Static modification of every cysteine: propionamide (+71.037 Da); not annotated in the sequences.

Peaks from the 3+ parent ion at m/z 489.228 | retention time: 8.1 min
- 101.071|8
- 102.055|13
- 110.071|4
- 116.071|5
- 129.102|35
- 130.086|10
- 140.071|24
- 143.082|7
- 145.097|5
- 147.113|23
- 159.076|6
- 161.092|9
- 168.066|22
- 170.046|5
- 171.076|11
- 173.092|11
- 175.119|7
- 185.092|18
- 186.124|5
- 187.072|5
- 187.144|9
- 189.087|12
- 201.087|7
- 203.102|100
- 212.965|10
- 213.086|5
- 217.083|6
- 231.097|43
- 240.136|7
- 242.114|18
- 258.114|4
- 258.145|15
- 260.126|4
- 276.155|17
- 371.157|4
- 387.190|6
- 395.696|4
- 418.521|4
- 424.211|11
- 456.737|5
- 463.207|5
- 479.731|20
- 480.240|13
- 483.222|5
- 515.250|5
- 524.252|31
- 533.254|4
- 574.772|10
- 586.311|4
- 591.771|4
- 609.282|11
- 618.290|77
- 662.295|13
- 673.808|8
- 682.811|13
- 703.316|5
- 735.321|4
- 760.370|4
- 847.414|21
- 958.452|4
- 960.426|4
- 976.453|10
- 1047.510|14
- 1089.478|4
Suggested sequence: TESTAEGKEQEEK (almost certain, 99%)
Modified residues: none; Molecular formula: C58H96N16O28; Calculated monoisotopic mass: 1464.6580 Da; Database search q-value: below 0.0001; Protein match: Matrin 3 (MATR3, A0AAA9TE63); Precursor neutral mass: 1464.662 Da; Residues the ladder does not order: none
Peak annotations:
- 101.071|8 [immonium Q]
- 102.055|13 [immonium E]
- 110.071|4 [n/a]
- 116.071|5 [n/a]
- 129.102|35 [y1-H2O]
- 130.086|10 [y1-NH3]
- 140.071|24 [n/a]
- 143.082|7 [n/a]
- 145.097|5 [int TA-CO]
- 147.113|23 [y1]
- 159.076|6 [int EG-CO]
- 161.092|9 [int ST-CO]
- 168.066|22 [n/a]
- 170.046|5 [n/a]
- 171.076|11 [int ST-H2O]
- 173.092|11 [int TA]
- 175.119|7 [n/a]
- 185.092|18 [n/a]
- 186.124|5 [int GK]
- 187.072|5 [int EG]
- 187.144|9 [n/a]
- 189.087|12 [int ST]
- 201.087|7 [int AE]
- 203.102|100 [y3²⁺]
- 212.965|10 [n/a]
- 213.086|5 [b2-H2O]
- 217.083|6 [int ES]
- 231.097|43 [b2]
- 240.136|7 [n/a]
- 242.114|18 [int STA-H2O]
- 258.114|4 [n/a]
- 258.145|15 [y2-H2O]
- 260.126|4 [int STA]
- 276.155|17 [y2]
- 371.157|4 [n/a]
- 387.190|6 [y3-H2O]
- 395.696|4 [y6²⁺]
- 418.521|4 [n/a]
- 424.211|11 [y7²⁺]
- 456.737|5 [n/a]
- 463.207|5 [n/a]
- 479.731|20 [y8-H2O²⁺]
- 480.240|13 [n/a]
- 483.222|5 [prec-H2O³⁺]
- 515.250|5 [y4-H2O]
- 524.252|31 [y9²⁺]
- 533.254|4 [y4]
- 574.772|10 [y10²⁺]
- 586.311|4 [n/a]
- 591.771|4 [n/a]
- 609.282|11 [y11-H2O²⁺]
- 618.290|77 [y11²⁺]
- 662.295|13 [y5]
- 673.808|8 [y12-H2O²⁺]
- 682.811|13 [y12²⁺]
- 703.316|5 [n/a]
- 735.321|4 [n/a]
- 760.370|4 [n/a]
- 847.414|21 [y7]
- 958.452|4 [y8-H2O]
- 960.426|4 [n/a]
- 976.453|10 [y8]
- 1047.510|14 [y9]
- 1089.478|4 [n/a]

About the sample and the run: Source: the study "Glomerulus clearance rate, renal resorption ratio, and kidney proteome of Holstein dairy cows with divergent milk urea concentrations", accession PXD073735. Species sampled: Bos taurus. The digesting enzyme was trypsin. Instrument of acquisition: Q Exactive HF.